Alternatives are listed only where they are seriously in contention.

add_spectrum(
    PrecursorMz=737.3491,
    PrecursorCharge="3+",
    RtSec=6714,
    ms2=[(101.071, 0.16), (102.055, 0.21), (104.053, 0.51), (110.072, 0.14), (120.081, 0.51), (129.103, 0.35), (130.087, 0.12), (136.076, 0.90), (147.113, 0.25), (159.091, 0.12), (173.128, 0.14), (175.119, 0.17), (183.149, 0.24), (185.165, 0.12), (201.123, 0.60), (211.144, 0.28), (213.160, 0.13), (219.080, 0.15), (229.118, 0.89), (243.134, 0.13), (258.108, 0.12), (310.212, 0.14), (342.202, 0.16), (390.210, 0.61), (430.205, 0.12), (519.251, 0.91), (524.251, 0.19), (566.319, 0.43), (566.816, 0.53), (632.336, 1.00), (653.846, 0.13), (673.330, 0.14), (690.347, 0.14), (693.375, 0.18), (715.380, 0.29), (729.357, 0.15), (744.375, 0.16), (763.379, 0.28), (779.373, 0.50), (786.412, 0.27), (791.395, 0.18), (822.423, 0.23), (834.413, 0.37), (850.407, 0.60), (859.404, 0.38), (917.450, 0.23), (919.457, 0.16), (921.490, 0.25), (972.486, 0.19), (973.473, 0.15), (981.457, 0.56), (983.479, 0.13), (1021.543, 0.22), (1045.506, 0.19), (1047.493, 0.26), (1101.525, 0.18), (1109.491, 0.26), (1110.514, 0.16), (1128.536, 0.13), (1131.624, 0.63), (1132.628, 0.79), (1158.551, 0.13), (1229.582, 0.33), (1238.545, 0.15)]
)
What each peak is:
imm(E): 102.055
imm(M): 104.053
y1: 175.119
int AAD: 258.108
y4: 390.210
b8++: 430.205
y5: 519.251
y6: 632.336
b6: 673.330
b7: 744.375
y7: 779.373
y8-CH4SO: 786.412
y8: 850.407
b8: 859.404
y9-CH4SO: 917.450
b9: 972.486
y9: 981.457
y11-CH4SO: 1045.506
b10: 1101.525
y11: 1109.491
b11: 1158.551
b12: 1229.582
y12: 1238.545
Candidate: MKDLNAADIEGAMAM(+15.99)IEGSAR
Estimated confidence: medium, 75%
Close rivals: MKDLNAADIEGAM(+15.99)AMIEGSAR [very low, 25%]
Probably mixed in: DLLPLVEGTTVSTK/2 at m/z 736.91, with y1 147.113, b2 229.118, b3 342.202, y7 693.375, y8 822.423, y9 921.490, y11 1131.624

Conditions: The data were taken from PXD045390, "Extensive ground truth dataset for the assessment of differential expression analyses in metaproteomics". Proteins were proteolysed with trypsin. The instrument was Orbitrap Exploris 480, and the fragmentation method was HCD.